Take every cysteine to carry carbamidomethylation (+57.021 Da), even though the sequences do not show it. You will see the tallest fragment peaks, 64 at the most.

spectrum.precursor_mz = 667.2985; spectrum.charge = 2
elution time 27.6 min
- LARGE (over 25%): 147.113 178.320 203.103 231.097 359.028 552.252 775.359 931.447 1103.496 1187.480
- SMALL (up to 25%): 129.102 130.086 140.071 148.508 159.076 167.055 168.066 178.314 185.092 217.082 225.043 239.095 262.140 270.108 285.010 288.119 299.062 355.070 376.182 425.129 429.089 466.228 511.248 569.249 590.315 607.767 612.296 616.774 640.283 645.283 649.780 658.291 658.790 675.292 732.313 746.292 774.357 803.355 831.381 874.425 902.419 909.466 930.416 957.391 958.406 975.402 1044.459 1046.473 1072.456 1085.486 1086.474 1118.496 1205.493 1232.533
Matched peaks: -
Proposed peptides: unidentified
Neutral mass: 1332.582 Da

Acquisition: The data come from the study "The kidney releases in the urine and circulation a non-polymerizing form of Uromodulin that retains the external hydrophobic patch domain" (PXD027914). The sample material stems from Homo sapiens. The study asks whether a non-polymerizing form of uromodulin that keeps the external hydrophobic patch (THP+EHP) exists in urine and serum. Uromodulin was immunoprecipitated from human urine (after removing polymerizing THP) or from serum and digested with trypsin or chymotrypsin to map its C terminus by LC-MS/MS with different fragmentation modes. Protein cleavage by trypsin. Peptide fragmentation: HCD.